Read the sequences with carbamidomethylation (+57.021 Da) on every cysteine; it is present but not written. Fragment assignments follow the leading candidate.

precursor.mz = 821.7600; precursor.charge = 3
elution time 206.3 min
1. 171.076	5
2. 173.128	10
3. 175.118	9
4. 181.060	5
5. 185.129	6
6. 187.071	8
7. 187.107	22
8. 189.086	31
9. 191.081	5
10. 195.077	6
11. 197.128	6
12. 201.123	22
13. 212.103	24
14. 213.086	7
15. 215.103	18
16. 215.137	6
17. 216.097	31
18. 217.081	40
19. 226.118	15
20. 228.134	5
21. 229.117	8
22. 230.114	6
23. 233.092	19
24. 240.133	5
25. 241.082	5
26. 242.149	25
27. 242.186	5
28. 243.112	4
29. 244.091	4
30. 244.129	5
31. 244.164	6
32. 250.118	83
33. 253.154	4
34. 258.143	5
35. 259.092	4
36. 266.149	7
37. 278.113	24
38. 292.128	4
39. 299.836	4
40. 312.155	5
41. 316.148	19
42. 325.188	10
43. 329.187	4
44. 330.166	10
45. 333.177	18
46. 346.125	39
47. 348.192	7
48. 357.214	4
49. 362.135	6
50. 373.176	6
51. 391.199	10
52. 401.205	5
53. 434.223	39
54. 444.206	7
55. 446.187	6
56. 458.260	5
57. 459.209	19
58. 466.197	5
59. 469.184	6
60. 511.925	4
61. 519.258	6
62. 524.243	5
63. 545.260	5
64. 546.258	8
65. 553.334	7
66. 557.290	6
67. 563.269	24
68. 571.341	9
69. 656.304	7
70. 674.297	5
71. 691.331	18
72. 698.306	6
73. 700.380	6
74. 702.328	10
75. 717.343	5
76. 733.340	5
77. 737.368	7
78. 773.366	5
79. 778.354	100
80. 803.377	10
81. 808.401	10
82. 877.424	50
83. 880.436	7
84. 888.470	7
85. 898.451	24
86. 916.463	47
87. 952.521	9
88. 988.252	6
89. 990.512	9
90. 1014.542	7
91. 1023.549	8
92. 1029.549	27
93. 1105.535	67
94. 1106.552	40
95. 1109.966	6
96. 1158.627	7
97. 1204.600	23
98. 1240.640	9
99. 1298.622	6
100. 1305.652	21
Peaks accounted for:
333.177	y3+ +GEK
434.223	y4+ +T
563.269	y5+ +E
691.331	y6+ +Q
778.354	y7+ +S
877.424	y8+ +V
990.512	y9+ +L
1105.535	y10+ +D
1204.600	y11+ +V
1305.652	y12+ +T
217.081	b2+ +SE
346.125	b3+ +E
459.209	b4+ +I
702.328	b6+ +KD
803.377	b7+ +T
916.463	b8+ +I
1029.549	b9+ +L
258.143	y2-H2O+
316.148	y3-NH3+
545.260	y5-H2O+
674.297	y6-NH3+
898.451	b8-H2O+
1240.640	b11-H2O+
189.086	a2+
888.470	a8+
173.128	internal TV-CO
187.071	internal GE
187.107	internal VS
197.128	internal TI-H2O
201.123	internal TV
212.103	internal QT-H2O
215.103	internal VD
215.137	internal TI
216.097	internal SQ
229.117	internal DL
230.114	internal QT
241.082	internal EE-H2O
242.149	internal LQ
242.186	internal IK
244.129	internal KD
259.092	internal EE
312.155	internal DTI-H2O
330.166	internal DTI
357.214	internal IKD
444.206	internal QTVD
446.187	internal SQET
458.260	internal IKDT
546.258	y5-H2O+ isotope
Proposed sequence: SEEIKDTILQTVDLVSQETGEK with an M+1 precursor
Estimated confidence: 0.90
Close rivals: none found
Modifications: none; Molecular formula: C104H176N26O42; Calculated mass: 2461.2435 Da; Protein's organism: Homo sapiens; Neutral mass: 2462.258 Da (M+1 peak)

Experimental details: Organism: Homo sapiens. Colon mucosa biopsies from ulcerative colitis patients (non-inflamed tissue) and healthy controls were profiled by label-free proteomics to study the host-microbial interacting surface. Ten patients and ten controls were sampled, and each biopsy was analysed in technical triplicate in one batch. Proteins were proteolysed with trypsin. Frag. method: HCD.